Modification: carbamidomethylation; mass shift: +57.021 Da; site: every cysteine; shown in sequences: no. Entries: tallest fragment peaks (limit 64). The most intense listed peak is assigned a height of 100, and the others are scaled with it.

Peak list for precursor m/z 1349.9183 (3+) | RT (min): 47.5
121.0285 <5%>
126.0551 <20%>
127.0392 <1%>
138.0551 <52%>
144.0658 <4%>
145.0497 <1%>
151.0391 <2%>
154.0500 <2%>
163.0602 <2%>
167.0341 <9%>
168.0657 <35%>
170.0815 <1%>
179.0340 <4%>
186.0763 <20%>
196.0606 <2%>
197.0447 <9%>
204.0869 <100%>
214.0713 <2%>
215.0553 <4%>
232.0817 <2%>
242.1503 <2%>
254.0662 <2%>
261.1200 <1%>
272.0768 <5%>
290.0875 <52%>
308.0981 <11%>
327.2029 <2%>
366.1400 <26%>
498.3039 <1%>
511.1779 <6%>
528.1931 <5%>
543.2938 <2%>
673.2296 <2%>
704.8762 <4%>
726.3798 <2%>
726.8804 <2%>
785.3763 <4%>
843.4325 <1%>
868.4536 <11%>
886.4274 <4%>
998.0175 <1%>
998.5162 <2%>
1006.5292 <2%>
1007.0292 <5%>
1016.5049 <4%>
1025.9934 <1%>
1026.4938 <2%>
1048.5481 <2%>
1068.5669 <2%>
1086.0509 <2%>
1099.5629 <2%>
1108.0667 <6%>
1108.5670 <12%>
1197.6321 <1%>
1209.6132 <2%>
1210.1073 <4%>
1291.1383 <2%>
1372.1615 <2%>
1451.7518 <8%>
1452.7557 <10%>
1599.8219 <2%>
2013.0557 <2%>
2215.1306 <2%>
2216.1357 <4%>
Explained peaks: y4 498.3039 | y8 868.4536 | y10 1068.5669 | y14 1451.7518 | y14++ 726.3798 | y16++ 843.4325 | b3 327.2029 | b5-H2O 543.2938 | HexNAc fragment oxonium 138.0551 | HexNAc fragment oxonium 144.0658 | HexNAc-2H2O oxonium 168.0657 | HexNAc-H2O oxonium 186.0763 | HexNAc oxonium 204.0869 | NeuGc-H2O oxonium 290.0875 | NeuGc oxonium 308.0981 | HexHexNAc oxonium 366.1400 | Hex2HexNAc oxonium 528.1931 | Y0++ 1006.5292 | Y1++ 1108.0667 | Y2++ 1209.6132 | Y1 2215.1306 | y14++ 13C 726.8804 | Y0++ 13C 1007.0292 | Y1++ 13C 1108.5670 | Y2++ 13C 1210.1073 | y14 13C 1452.7557 | Y1 13C 2216.1357
Interpretation: VN(+2033.68)LSFPSAQSLPASDTHLK selected as M+2
Conf.: very likely, 90%
Modified residues: an N-glycan of composition HexNAc3Hex5NeuGc2 on N2 | Monoisotopic mass: 4044.7204 Da | Explained intensity: 76% | Cleavages seen: 5 of 18 | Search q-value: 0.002 | From protein: Pregnancy zone protein (Pzp, Q61838) | Residues: 567-585 | Protein's organism: Mus musculus | Stretches of unproven order: V1-L3, S4-F5, P6-Q9, S10-L11, P12-D15, T16-K19

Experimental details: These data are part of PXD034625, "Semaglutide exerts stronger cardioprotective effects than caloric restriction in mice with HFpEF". Source organism: Mus musculus. Sample details: material: blood plasma. The proteins had been digested by trypsin. Fragment ions were generated by HCD.